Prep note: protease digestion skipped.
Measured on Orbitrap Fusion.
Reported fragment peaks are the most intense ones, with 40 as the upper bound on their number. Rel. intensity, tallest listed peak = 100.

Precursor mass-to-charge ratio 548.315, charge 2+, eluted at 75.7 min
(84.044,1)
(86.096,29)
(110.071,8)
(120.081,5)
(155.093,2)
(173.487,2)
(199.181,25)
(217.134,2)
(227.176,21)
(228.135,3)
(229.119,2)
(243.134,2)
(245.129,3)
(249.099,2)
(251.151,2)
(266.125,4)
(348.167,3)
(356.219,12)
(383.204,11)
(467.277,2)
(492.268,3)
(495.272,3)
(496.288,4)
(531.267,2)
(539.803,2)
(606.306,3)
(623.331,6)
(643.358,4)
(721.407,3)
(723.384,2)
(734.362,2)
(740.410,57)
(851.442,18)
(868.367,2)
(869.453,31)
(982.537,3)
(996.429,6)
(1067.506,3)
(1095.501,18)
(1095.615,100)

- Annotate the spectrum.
  y3 (383.20), y4 (496.29), y5 (643.36), y6 (740.41), y7 (869.45), y8 (982.54), b2 (227.18), b3 (356.22), y2-H2O (228.14), y2-NH3 (229.12), y6-NH3 (723.38), y7-H2O (851.44), a2 (199.18), prec-NH3 2+ (539.80), prec (1095.62), internal-PF-CO (217.13), internal-LE (243.13), internal-PF (245.13), internal-IH (251.15), internal-HQ (266.13), internal-PFIH (495.27), internal-PFIHQ (623.33), imm. E-H2O (84.04), imm. L/I (86.10), imm. H (110.07), imm. F (120.08)

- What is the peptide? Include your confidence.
  LLEPFIHQV
Confidence: 0.99

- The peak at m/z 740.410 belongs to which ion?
  The peak at m/z 740.410 is assigned to y6, which represents the last 6 residues (PFIHQV), charge 1+.